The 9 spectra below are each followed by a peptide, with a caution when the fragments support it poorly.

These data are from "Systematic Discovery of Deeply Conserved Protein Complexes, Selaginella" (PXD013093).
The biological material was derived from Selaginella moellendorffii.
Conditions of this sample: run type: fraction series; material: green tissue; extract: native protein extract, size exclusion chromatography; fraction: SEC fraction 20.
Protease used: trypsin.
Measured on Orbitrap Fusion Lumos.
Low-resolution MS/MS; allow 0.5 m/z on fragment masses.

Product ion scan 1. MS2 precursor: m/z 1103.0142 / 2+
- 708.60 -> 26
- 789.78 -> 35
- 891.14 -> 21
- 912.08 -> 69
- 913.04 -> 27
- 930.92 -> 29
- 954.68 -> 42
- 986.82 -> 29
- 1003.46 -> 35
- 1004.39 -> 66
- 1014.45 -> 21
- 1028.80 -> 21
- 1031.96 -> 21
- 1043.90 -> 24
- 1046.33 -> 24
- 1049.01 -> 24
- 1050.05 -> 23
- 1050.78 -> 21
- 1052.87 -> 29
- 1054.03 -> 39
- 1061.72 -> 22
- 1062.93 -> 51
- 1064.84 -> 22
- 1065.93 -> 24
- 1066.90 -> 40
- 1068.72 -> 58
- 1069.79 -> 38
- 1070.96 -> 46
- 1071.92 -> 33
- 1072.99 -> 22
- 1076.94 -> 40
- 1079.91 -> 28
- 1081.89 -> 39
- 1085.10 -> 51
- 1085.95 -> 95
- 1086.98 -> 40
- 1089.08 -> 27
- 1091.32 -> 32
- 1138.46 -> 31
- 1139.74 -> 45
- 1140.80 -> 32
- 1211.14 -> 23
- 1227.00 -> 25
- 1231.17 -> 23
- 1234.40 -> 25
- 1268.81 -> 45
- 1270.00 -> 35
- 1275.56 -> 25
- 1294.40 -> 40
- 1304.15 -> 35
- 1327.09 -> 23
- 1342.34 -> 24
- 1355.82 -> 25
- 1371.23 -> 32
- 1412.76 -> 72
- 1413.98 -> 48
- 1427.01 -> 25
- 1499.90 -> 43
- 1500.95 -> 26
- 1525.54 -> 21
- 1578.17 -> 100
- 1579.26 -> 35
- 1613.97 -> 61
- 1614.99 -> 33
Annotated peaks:
| m/z | ion |
|---|---|
| 708.60 | y6 |
| 954.68 | y8 |
| 1004.39 | y18++ |
| 1050.78 | y9-H2O |
| 1066.90 | b10 |
| 1068.72 | y9 |
| 1069.79 | y9 M+1 |
| 1139.74 | y10 |
| 1140.80 | y10 M+1 |
| 1268.81 | y11 |
| 1270.00 | y11 M+1 |
| 1355.82 | y12 |
| 1412.76 | y13 |
| 1499.90 | y14 |
| 1500.95 | y14 M+1 |
| 1613.97 | y15 |
| 1614.99 | y15 M+1 |
Top hit: VVFFVNSGSEANDMAM(+15.99)LMAR
Assignment confidence: possible, 55%
Alternatives: VVFFVNSGSEANDMAMLM(+15.99)AR (unlikely, 25%); VVFFVNSGSEANDM(+15.99)AMLMAR (unlikely, 20%)

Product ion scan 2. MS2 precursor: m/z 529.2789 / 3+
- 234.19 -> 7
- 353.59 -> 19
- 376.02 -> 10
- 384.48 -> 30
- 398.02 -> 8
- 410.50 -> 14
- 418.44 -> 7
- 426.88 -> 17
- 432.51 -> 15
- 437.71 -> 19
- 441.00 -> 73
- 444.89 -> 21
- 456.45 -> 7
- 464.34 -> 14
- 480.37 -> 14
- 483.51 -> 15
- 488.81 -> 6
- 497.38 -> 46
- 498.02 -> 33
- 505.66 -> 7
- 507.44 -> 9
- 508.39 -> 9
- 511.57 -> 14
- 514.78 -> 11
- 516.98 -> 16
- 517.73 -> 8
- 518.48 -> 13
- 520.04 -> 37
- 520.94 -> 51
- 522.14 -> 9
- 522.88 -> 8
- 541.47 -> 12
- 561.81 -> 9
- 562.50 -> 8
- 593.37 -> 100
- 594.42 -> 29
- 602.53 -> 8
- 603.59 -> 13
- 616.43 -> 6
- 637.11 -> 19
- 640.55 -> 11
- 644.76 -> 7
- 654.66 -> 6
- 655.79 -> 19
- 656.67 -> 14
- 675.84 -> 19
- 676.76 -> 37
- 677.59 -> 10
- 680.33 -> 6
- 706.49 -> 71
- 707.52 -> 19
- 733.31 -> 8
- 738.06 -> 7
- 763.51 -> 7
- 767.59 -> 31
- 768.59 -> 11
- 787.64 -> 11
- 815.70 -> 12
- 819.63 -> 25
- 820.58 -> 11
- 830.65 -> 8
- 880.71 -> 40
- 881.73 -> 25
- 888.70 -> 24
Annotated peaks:
| m/z | ion |
|---|---|
| 234.19 | y2 |
| 384.48 | b7++ |
| 410.50 | y7++ |
| 441.00 | b8++ |
| 464.34 | y4 |
| 497.38 | b9++ |
| 593.37 | y5 |
| 594.42 | y5 M+1 |
| 676.76 | b12++ |
| 680.33 | y12++ |
| 706.49 | y6 |
| 707.52 | y6 M+1 |
| 767.59 | b7 |
| 768.59 | b7 M+1 |
| 819.63 | y7 |
| 820.58 | y7 M+1 |
| 880.71 | b8 |
| 881.73 | b8 M+1 |
Top hit: LIHGAFQLIEDDSK
Assignment confidence: probable, 90%
Matched intensity: 49%

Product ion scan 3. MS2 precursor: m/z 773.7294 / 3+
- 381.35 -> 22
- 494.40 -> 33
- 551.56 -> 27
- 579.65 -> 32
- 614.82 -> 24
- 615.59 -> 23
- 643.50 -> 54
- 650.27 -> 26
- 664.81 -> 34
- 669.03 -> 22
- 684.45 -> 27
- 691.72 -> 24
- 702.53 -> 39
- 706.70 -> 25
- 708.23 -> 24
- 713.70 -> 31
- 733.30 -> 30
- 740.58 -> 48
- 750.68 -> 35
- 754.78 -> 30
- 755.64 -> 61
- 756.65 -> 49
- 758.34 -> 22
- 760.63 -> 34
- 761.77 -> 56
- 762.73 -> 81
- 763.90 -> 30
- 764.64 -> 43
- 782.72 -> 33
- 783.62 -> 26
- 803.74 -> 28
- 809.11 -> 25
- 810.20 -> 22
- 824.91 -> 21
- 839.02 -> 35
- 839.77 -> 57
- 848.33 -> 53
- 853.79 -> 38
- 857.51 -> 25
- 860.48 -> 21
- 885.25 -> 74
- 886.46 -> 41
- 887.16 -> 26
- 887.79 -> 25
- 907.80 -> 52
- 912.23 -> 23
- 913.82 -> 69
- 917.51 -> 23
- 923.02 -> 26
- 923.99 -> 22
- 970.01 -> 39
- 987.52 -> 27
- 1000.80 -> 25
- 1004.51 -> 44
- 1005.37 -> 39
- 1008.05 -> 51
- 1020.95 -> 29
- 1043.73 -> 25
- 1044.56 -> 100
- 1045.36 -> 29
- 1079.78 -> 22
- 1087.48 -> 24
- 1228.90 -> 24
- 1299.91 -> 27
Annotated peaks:
| m/z | ion |
|---|---|
| 381.35 | y3 |
| 494.40 | y4 |
| 551.56 | y5 |
| 579.65 | b11++ |
| 664.81 | y6 |
| 755.64 | b15-H2O++ |
| 764.64 | b15++ |
| 860.48 | b8 |
| 885.25 | b17++ |
| 907.80 | y8 |
| 913.82 | b18++ |
| 1020.95 | y9 |
| 1043.73 | b20++ |
| 1044.56 | b10 |
| 1045.36 | b10 M+1 |
| 1087.48 | b21++ |
| 1228.90 | b12 |
| 1299.91 | b13 |
Top hit: VNDDASEEAILAALDQIGLFSK
Assignment confidence: probable, 90%
Matched intensity: 32%

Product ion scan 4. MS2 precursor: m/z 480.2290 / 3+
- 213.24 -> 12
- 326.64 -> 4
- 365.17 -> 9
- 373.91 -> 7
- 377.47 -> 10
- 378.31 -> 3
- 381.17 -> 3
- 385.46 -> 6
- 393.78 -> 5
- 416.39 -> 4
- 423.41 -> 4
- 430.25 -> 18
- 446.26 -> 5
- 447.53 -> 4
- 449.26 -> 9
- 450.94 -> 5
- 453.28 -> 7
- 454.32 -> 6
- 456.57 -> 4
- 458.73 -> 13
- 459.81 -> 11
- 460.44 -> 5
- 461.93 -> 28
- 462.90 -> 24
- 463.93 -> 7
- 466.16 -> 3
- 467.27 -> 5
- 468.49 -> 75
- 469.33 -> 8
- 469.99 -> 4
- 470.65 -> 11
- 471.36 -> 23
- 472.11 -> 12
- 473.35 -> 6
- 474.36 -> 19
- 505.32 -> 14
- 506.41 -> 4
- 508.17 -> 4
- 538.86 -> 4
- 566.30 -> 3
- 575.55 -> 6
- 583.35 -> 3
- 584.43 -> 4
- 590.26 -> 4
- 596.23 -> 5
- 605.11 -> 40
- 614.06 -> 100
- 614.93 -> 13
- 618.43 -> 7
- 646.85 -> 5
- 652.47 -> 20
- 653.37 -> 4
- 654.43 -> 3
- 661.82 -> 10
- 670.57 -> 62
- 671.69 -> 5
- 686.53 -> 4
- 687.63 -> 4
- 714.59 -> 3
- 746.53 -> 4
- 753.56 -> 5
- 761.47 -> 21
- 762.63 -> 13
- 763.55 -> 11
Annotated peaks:
| m/z | ion |
|---|---|
| 213.24 | b2 |
| 377.47 | y6++ |
| 474.36 | p-H2O+++ |
| 505.32 | y4 |
| 506.41 | y4 M+1 |
| 605.11 | y10-H2O++ |
| 614.06 | y10++ |
| 652.47 | y5 |
| 653.37 | y5 M+1 |
| 670.57 | y11++ |
| 686.53 | b6 |
Top hit: VLKDETTM(+15.99)DENK
Assignment confidence: confident, 99%
Matched intensity: 38%

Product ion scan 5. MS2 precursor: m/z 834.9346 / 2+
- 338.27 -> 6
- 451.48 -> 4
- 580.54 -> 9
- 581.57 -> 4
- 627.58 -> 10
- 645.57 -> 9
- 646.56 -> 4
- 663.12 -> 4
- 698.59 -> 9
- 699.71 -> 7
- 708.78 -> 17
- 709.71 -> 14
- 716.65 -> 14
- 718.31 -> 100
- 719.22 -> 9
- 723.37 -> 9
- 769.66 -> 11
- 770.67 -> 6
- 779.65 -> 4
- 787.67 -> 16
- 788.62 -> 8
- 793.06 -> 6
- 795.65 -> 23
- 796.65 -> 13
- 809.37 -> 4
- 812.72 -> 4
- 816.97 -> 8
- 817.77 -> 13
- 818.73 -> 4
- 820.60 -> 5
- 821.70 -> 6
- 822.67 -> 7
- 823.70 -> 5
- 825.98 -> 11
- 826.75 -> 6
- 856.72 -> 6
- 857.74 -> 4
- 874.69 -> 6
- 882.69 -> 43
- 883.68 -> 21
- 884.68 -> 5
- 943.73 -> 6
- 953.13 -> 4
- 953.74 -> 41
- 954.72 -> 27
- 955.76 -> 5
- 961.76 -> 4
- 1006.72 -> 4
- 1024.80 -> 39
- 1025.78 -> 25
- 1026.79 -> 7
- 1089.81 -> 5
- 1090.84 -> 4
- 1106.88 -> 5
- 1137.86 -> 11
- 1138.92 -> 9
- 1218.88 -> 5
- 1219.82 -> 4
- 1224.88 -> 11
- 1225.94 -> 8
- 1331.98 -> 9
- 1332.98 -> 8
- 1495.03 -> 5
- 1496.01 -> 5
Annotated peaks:
| m/z | ion |
|---|---|
| 338.27 | y2 |
| 451.48 | y3 |
| 580.54 | y4 |
| 581.57 | y4 M+1 |
| 627.58 | b6-H2O |
| 645.57 | b6 |
| 646.56 | b6 M+1 |
| 698.59 | b7-H2O |
| 708.78 | y5 |
| 716.65 | b7 |
| 718.31 | y13++ |
| 769.66 | b8-H2O |
| 787.67 | b8 |
| 788.62 | b8 M+1 |
| 795.65 | y6 |
| 796.65 | y6 M+1 |
| 825.98 | p-H2O++ |
| 856.72 | b9-H2O |
| 857.74 | b9-H2O M+1 |
| 874.69 | b9 |
| 882.69 | y7 |
| 883.68 | y7 M+1 |
| 943.73 | b10-H2O |
| 953.74 | y8 |
| 954.72 | y8 M+1 |
| 961.76 | b10 |
| 1006.72 | y9-H2O |
| 1024.80 | y9 |
| 1025.78 | y9 M+1 |
| 1089.81 | b11 |
| 1090.84 | b11 M+1 |
| 1137.86 | y10 |
| 1138.92 | y10 M+1 |
| 1218.88 | b12 |
| 1219.82 | b12 M+1 |
| 1224.88 | y11 |
| 1225.94 | y11 M+1 |
| 1331.98 | b13 |
| 1332.98 | b13 M+1 |
| 1495.03 | b14 |
| 1496.01 | b14 M+1 |
Top hit: FSPLSLAASSQELYR
Assignment confidence: confident, 99%
Matched intensity: 80%

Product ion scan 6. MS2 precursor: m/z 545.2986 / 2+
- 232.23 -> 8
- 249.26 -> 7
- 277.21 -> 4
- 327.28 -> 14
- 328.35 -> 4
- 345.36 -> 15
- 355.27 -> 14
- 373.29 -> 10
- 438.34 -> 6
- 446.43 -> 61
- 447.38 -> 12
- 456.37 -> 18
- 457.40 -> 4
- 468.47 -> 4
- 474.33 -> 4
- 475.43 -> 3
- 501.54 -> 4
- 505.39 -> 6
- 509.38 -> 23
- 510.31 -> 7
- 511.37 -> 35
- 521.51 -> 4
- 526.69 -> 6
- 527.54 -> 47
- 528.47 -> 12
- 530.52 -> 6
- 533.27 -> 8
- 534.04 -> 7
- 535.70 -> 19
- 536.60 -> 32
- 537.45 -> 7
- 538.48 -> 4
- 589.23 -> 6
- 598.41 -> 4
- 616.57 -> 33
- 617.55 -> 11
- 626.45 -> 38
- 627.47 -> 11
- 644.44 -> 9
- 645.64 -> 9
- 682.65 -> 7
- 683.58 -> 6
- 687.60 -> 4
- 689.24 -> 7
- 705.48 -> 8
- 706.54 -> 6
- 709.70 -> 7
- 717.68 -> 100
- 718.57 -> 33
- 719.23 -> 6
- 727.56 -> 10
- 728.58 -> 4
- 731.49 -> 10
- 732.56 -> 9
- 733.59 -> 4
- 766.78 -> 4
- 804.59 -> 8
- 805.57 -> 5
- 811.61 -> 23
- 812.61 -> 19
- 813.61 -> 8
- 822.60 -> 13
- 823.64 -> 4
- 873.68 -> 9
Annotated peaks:
| m/z | ion |
|---|---|
| 232.23 | y2 |
| 327.28 | y3-H2O |
| 345.36 | y3 |
| 355.27 | b4-H2O |
| 373.29 | b4 |
| 446.43 | y4 |
| 447.38 | y4 M+1 |
| 456.37 | b5-H2O |
| 457.40 | b5-H2O M+1 |
| 474.33 | b5 |
| 536.60 | p-H2O++ |
| 598.41 | y6-H2O |
| 616.57 | y6 |
| 617.55 | y6 M+1 |
| 626.45 | b7-H2O |
| 627.47 | b7-H2O M+1 |
| 644.44 | b7 |
| 717.68 | y7 |
| 718.57 | y7 M+1 |
| 727.56 | b8-H2O |
| 728.58 | b8-H2O M+1 |
| 873.68 | y9 |
Top hit: ESGVTAVTLGR
Assignment confidence: confident, 99%
Matched intensity: 53%; Taxon: Selaginella moellendorffii

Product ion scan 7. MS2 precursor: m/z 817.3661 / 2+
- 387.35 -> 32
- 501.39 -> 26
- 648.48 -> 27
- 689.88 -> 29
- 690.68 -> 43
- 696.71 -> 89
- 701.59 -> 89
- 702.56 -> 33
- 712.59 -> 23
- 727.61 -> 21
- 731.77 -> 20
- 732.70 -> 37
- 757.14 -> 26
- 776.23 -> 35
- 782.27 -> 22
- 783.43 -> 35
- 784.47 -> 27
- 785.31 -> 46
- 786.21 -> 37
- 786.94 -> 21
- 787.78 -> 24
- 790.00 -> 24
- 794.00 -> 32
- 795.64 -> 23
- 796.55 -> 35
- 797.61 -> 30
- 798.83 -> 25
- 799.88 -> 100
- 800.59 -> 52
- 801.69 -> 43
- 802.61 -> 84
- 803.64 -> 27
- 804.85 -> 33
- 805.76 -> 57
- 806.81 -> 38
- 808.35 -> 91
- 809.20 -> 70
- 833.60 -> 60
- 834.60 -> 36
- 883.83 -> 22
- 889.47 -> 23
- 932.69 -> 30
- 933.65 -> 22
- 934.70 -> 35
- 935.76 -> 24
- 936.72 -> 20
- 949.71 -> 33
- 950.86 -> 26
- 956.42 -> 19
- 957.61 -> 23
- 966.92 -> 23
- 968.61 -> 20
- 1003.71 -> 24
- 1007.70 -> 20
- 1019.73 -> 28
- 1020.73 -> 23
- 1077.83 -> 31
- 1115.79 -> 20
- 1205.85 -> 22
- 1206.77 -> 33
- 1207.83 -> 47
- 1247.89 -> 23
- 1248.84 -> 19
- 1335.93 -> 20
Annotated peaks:
| m/z | ion |
|---|---|
| 387.35 | y3 |
| 501.39 | y4 |
| 648.48 | y5 |
| 696.71 | y12++ |
| 712.59 | b6-H2O |
| 808.35 | p-H2O++ |
| 833.60 | y7 |
| 834.60 | y7 M+1 |
| 968.61 | b9-H2O |
| 1019.73 | y9 |
| 1115.79 | b10-H2O |
| 1205.85 | y11 |
| 1247.89 | b11 |
| 1248.84 | b11 M+1 |
Top hit: ELWGEDAGQFNPDR
Assignment confidence: confident, 99%
Matched intensity: 23%

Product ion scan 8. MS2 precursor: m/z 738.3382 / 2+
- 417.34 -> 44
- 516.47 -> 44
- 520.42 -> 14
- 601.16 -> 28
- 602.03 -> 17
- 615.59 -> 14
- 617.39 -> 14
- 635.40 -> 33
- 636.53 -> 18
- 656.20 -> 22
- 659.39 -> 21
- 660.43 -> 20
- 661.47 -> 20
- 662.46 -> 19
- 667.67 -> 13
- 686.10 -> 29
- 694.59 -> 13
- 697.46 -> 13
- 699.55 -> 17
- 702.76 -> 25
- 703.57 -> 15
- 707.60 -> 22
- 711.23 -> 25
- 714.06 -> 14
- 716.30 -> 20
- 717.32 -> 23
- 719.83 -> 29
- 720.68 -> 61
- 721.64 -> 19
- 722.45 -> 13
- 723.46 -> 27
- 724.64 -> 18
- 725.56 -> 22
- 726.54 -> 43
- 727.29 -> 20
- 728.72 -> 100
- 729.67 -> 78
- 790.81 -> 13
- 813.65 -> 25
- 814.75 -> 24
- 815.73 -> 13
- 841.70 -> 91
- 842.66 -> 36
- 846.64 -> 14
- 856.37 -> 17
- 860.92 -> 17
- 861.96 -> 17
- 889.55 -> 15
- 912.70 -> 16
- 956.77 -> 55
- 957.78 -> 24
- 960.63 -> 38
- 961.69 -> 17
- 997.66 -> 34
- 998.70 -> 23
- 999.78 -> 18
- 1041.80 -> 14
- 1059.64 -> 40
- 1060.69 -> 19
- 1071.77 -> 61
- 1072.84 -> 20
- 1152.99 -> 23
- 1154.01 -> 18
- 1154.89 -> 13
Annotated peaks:
| m/z | ion |
|---|---|
| 417.34 | y3 |
| 516.47 | y4 |
| 520.42 | b5 |
| 615.59 | y5 |
| 617.39 | b6-H2O |
| 635.40 | b6 |
| 636.53 | b6 M+1 |
| 841.70 | y7 |
| 842.66 | y7 M+1 |
| 956.77 | y8 |
| 957.78 | y8 M+1 |
| 960.63 | b9 |
| 961.69 | b9 M+1 |
| 1059.64 | b10 |
| 1060.69 | b10 M+1 |
| 1071.77 | y9 |
| 1072.84 | y9 M+1 |
Top hit: GTDMDDPEVVLER
Assignment confidence: confident, 99%
Matched intensity: 34%

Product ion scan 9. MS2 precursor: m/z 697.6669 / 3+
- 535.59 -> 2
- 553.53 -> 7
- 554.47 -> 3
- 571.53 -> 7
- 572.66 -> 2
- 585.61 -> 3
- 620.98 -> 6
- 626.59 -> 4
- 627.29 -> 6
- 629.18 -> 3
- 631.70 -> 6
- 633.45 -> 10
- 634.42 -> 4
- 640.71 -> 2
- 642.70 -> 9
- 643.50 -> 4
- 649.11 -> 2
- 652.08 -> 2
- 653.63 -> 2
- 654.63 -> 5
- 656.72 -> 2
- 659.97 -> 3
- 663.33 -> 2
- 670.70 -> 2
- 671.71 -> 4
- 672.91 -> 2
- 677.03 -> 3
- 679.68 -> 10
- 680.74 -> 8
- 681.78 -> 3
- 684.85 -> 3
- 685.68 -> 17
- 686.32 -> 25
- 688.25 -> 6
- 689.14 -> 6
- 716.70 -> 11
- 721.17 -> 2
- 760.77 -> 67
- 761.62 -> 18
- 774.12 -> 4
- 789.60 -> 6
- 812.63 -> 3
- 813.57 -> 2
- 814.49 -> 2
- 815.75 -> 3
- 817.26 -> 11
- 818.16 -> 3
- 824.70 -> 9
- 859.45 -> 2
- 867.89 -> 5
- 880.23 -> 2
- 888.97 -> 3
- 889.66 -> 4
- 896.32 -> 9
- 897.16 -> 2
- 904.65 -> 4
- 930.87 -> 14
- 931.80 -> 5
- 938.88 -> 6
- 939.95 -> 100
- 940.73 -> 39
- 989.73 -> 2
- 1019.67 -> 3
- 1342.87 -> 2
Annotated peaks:
| m/z | ion |
|---|---|
| 633.45 | y5 |
| 634.42 | y5 M+1 |
| 642.70 | b12-H2O++ |
| 716.70 | y13++ |
| 774.12 | y14++ |
| 824.70 | y15++ |
| 888.97 | y16++ |
Top hit: QSVETDAVNKDDGVEEVTR
Assignment confidence: confident, 99%
Matched intensity: 9%; Taxon: Selaginella moellendorffii